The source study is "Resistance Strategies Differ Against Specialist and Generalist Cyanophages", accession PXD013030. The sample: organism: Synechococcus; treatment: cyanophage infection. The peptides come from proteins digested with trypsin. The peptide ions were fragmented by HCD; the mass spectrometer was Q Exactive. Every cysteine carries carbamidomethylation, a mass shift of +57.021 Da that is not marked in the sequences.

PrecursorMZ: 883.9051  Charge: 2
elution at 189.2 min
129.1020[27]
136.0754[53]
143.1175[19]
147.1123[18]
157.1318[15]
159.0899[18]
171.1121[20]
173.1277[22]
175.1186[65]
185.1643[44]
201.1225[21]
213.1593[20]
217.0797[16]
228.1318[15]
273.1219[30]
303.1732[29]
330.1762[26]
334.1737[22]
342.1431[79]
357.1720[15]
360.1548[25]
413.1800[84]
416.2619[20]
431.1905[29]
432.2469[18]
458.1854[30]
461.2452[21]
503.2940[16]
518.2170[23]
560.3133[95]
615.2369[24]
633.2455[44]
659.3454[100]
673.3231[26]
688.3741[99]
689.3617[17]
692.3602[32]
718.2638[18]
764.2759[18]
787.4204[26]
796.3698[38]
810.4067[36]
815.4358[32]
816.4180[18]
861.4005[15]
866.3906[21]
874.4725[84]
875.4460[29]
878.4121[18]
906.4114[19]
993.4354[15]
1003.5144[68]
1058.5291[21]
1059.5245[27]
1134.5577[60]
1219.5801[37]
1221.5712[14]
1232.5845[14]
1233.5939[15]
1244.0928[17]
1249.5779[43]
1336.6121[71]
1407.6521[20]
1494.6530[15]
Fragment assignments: y6 = 688.37 | y5 = 560.31 | y8 = 874.47 | b4-H2O = 413.18 | b3-H2O = 342.14 | y12 = 1336.61 | y9 = 1003.51 | y1 = 175.12 | y10 = 1134.56 | b6 = 633.25 | y11 = 1249.58 | y15++ = 796.37 | b2 = 273.12 | int. PSASD = 458.19 | b4 = 431.19 | y2 = 303.17 | b3 = 360.15 | b6-H2O = 615.24 | b5 = 518.22 | int. SI-CO = 173.13 | int. SI = 201.12 | y13 = 1407.65 | y3 = 416.26 | int. ES = 217.08 | y4 = 503.29 | int. VQ = 228.13
Proposed sequence: [Formyl]-FPSASDMESVQGSIQR (fairly confident, 90%)
Formula: C73H115N21O28S
Theoretical neutral mass: 1765.7941 Da
Backbone bonds with an ion: 14 of 15
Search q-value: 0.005
Observed mass: 1765.796 Da
Residues whose order the peaks leave open: S9-V10